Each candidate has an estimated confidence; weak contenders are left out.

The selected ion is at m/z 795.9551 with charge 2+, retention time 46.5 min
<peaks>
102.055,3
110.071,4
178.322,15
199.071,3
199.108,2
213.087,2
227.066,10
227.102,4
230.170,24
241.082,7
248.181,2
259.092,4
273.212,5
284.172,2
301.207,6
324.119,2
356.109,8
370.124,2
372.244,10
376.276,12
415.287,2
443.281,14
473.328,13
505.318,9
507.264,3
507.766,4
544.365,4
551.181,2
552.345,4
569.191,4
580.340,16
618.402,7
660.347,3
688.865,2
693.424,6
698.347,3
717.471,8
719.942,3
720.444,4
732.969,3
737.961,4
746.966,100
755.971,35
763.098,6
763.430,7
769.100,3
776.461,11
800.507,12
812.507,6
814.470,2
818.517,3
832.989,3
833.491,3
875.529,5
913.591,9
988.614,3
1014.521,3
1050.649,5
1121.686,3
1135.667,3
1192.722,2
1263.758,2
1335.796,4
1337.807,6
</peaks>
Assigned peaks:
376.276: y1
505.318: y2
618.402: y3
717.471: y4
301.207: b1
372.244: b2
443.281: b3
580.340: b4
693.424: b5
800.507: y5-H3PO4
913.591: y6-H3PO4
1050.649: y7-H3PO4
1121.686: y8-H3PO4
1192.722: y9-H3PO4
776.461: b6-H3PO4
875.529: b7-H3PO4
988.614: b8-H3PO4
273.212: a1
415.287: a3
552.345: a4
746.966: precursor-H3PO4++
102.055: immonium E
110.071: immonium H
230.170: tag ion
Rank 1: (tmt)-AAAHLT(ph)VIEK(tmt)
Match probability: 99%
Mods: a TMT 6/10/11-plex tag on the N-terminus, phosphorylation on T6 and a TMT 6/10/11-plex tag on K10 | Elemental formula: C63[13C]8H122N15[15N]2O21P | Share of listed intensity explained: 58% | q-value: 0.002 | Protein's organism: Mus musculus | Residues whose order the peaks leave open: none

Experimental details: Sample source (organism): Mus musculus. The sample: strain: C57BL/6J; material: quadriceps muscle; extract: TiO2 phosphopeptide enrichment (acetyl-lysine flow-through); sex: male; mixed groups: young, aged, aged + Corylin, pooled reference. The peptides come from proteins digested with trypsin. Recorded on Orbitrap Fusion Lumos.